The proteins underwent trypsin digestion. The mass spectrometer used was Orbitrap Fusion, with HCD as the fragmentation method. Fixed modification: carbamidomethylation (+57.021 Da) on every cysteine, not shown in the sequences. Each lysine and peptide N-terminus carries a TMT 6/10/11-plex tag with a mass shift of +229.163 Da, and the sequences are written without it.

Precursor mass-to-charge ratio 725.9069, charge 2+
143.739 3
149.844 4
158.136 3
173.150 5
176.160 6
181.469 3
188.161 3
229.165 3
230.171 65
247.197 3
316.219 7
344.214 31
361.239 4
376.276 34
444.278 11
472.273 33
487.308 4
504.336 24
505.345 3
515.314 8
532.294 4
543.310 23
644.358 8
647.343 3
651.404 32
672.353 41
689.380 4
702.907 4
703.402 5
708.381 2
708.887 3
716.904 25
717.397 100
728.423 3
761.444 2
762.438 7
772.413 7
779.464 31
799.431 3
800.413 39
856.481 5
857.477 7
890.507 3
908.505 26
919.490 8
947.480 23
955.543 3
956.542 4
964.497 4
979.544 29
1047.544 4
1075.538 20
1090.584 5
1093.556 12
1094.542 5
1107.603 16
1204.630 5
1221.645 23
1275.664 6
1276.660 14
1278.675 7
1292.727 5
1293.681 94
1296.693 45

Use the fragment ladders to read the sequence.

The 2+ precursor ion, m/z 725.9069, has neutral mass 1449.799 Da.

Reading the y ions from the C-terminus, with water plus a proton (19.018) as the start:
y1 376.276: +357.258 = K(+229.16)
y2 504.336: +128.060 = Q
y3 651.404: +147.068 = F
y4 779.464: +128.060 = Q
y5 908.505: +129.041 = E
y6 979.544: +71.039 = A
y7 1107.603: +128.059 = Q
Delta (MH+ - last y): 343.20 = N with the terminal +229.16

The b ladder begins at 1.007 (a proton) and is read from the N-terminus:
b1 344.214: +343.207 = N with the terminal +229.16
b2 472.273: +128.059 = Q
b3 543.310: +71.037 = A
b4 672.353: +129.043 = E
b5 800.413: +128.060 = Q
b6 947.480: +147.067 = F
b7 1075.538: +128.058 = Q
Remainder from the last b ion to MH+ minus water: 357.26 = K(+229.16)

Match: NQAEQFQK, calculated mass 1449.798 Da.

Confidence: near certain
What each peak is: prec-NH3^2 (717.397) | cleaved tag (230.171) | b4 (672.353) | b5 (800.413) | y1 (376.276) | b2 (472.273) | y3 (651.404) | y4 (779.464) | b1 (344.214) | y6 (979.544) | y5 (908.505) | prec-H2O^2 (716.904) | y2 (504.336) | b3 (543.310) | b6 (947.480) | b7 (1075.538) | y7 (1107.603) | a2 (444.278) | a6 (919.490) | a4 (644.358) | a3 (515.314) | a5 (772.413) | y4-NH3 (762.438) | a1 (316.219) | y7-NH3 (1090.584) | a7 (1047.544) | y2-NH3 (487.308)